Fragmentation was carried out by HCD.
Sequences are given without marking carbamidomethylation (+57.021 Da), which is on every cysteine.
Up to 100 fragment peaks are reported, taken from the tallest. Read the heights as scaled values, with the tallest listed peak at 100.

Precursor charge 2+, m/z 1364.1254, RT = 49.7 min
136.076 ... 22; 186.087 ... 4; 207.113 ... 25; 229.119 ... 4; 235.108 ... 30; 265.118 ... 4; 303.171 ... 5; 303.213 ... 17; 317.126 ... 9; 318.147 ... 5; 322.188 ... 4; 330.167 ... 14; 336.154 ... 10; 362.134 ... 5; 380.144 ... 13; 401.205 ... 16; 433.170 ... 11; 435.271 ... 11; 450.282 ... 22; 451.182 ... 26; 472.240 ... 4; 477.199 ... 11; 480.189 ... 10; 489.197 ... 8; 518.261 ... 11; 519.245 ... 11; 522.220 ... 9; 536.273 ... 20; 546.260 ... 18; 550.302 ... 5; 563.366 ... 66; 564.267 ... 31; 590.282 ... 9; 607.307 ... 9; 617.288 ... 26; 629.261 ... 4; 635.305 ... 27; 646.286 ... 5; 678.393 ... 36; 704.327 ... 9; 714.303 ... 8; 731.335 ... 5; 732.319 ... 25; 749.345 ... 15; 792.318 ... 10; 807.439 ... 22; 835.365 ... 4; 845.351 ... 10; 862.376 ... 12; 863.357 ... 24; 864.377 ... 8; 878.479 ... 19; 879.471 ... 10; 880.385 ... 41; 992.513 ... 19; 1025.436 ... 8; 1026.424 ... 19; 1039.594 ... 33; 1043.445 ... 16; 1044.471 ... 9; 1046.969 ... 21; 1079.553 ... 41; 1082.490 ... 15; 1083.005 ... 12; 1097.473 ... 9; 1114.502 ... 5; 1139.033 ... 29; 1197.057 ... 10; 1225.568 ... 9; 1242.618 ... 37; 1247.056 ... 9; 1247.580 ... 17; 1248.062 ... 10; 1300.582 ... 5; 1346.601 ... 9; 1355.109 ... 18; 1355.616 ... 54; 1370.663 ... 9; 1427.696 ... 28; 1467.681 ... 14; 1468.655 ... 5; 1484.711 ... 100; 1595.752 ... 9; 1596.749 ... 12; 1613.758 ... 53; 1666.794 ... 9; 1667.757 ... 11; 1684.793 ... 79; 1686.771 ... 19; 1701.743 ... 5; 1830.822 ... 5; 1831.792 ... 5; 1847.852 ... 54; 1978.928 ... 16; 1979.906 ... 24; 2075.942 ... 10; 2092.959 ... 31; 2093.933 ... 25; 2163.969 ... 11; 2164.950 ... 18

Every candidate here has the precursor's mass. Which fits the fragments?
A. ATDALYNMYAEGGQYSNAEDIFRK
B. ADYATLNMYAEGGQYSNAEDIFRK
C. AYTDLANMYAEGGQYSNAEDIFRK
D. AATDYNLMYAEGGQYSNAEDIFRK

C fits best.

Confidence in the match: 99%
Annotation: y13 at 1484.711; y15 at 1684.793; y4 at 563.366; y16 at 1847.852; prec-17^2 at 1355.616; y14 at 1613.758; y9 at 1079.553; b8 at 880.385; y10 at 1242.618; y5 at 678.393; y18 at 2092.959; b5 at 564.267; b2 at 235.108; y20^2 at 1139.033; y12 at 1427.696; b6 at 635.305; b4 at 451.182; b6-18 at 617.288; b7-17 at 732.319; a2 at 207.113; b8-17 at 863.357; y3 at 450.282; imm Y at 136.076; y6 at 807.439; y18^2 at 1046.969; a5 at 536.273; y8 at 992.513; y7 at 878.479; b9-17 at 1026.424; prec-18^2 at 1355.109; b5-18 at 546.260; y2 at 303.213; internal TDLA at 401.205; b9 at 1043.445; y19^2 at 1082.490; b7 at 749.345; internal TDL at 330.167; y13-17 at 1467.681; internal YTD at 380.144; y14-17 at 1596.749; b8-18 at 862.376; b4-18 at 433.170; y19 at 2163.969; y15-17 at 1667.757; b3 at 336.154; internal ANMY at 480.189; y10-17 at 1225.568; b10-17 at 1097.473; y22^2 at 1247.056; y11 at 1370.663; y15-18 at 1666.794; a6 at 607.307; internal ANM at 317.126; y14-18 at 1595.752; b9-18 at 1025.436; b10 at 1114.502; y16-17 at 1830.822; b3-18 at 318.147; internal YTD-18 at 362.134; b7-18 at 731.335; internal AN at 186.087; internal DL at 229.119; internal YT at 265.118